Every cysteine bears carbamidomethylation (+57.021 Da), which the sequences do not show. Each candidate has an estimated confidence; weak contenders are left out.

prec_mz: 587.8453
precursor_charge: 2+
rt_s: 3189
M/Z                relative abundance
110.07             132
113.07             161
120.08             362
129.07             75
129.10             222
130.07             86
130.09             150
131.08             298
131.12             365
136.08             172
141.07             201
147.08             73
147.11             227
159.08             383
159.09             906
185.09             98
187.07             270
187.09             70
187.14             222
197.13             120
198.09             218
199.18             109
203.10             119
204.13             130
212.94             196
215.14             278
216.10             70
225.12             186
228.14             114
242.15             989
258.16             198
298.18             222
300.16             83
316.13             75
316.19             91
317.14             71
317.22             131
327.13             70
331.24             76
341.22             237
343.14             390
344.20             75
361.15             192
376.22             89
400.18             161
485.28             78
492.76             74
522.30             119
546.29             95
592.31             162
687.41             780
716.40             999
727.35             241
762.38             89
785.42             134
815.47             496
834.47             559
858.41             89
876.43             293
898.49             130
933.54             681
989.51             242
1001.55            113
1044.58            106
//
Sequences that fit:
1. LQVFPTIASAK [firm]
Mods: none; Error: +0.2 ppm; Bond coverage: 5 of 10; Protein: Collagen alpha-1(XII) chain (col12a1a, A0AB32TBL0); Taxon: Danio rerio; Measured neutral mass: 1173.676 Da
Fragment assignments:
120.08: imm. F
129.10: y(1)-H2O
130.09: y(1)-NH3
147.11: y(1)
225.12: b(2)-NH3
242.15: b(2)
341.22: b(3)
344.20: y(7)^2
376.22: y(4)
522.30: y(10)-H2O^2
687.41: y(7)
834.47: y(8)
933.54: y(9)
1044.58: y(10)-NH3
Apparently also in the isolation window: SSWVGLNDIGK, 2+, precursor 588.31. Ions: y(2) 204.13, y(3) 317.22, b(3) 361.15, y(5) 546.29, y(7) 716.40, y(8) 815.47, y(9) 1001.55

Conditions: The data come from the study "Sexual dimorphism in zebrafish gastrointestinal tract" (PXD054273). Species sampled: Danio rerio. The sample: material: gastrointestinal tract. Cleaved with trypsin. Note that the data were acquired on Q Exactive HF with HCD fragmentation.